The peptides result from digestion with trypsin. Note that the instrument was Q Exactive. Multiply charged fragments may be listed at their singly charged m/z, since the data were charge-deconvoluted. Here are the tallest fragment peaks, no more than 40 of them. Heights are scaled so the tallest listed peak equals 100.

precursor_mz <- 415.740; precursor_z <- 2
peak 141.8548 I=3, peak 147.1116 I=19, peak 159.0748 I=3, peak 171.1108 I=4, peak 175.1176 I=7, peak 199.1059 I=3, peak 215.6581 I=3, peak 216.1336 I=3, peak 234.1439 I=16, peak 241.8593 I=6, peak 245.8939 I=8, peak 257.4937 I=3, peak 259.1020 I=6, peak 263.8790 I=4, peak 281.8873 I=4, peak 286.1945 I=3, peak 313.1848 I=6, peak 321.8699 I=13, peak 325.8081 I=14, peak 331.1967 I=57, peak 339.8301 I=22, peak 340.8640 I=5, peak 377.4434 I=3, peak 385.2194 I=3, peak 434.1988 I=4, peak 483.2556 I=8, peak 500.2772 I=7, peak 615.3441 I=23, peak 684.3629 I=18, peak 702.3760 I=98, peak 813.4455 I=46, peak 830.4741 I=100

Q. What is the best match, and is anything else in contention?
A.
#1 KSGNLPSK, 0.99

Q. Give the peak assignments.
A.
830.4741	precursor
702.3760	y7
331.1967	y3
615.3441	y6
147.1116	y1
684.3629	b7
234.1439	y2
483.2556	b5-NH3
500.2772	b5
259.1020	internal-SGN
313.1848	y3-H2O
216.1336	b2
199.1059	b2-NH3

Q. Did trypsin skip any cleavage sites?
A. Cleavage was missed after K1, for a total of 1.

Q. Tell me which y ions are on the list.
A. y1, y2, y3, y6 and y7.

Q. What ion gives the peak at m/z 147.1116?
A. m/z 147.1116 = y1; the last residue (K), charge 1+.

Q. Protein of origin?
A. Proliferation marker protein Ki-67 (MKI67, P46013), residues 620 to 627.